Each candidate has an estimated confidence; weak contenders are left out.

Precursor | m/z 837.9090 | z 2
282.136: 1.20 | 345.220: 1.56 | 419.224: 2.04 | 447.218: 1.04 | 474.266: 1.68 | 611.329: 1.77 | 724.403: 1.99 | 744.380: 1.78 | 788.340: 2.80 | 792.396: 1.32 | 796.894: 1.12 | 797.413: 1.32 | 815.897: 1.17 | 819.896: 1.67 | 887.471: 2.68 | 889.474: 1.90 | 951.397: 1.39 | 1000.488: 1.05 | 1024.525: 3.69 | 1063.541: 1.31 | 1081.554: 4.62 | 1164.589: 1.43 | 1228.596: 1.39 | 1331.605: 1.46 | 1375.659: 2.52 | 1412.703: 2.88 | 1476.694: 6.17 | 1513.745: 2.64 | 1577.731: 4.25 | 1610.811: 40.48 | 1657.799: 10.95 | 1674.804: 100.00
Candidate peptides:
1. PTTFM(ox)GHYLHEVAR - 99%
Intensity explained: 70%; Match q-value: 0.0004; Taxon: Mus musculus; Measured neutral mass: 1673.803 Da; Termini: one end was not made by the enzyme; Residues the ladder does not order: V12-R14
Annotated peaks: 345.220 [y3], 419.224 [a4], 447.218 [b4], 474.266 [y4], 611.329 [y5], 724.403 [y6], 788.340 [b7], 887.471 [y7], 951.397 [b8], 1000.488 [b9-CH4SO], 1024.525 [y8], 1063.541 [y9-H2O], 1081.554 [y9], 1164.589 [y10-CH4SO], 1228.596 [y10], 1375.659 [y11], 1412.703 [y12-CH4SO], 1476.694 [y12], 1513.745 [y13-CH4SO], 1577.731 [y13], 1674.804 [prec]

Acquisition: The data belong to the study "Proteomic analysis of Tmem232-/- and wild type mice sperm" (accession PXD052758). Sample organism: Mus musculus. The sample: material: sperm from caudal epididymis; time: 8 weeks old; multiplexed genotypes: Tmem232 knockout and wild type. Protease: trypsin. Recorded on timsTOF Pro. These are deconvoluted peaks, so an ion of higher charge, the precursor included, can appear at its 1+ m/z.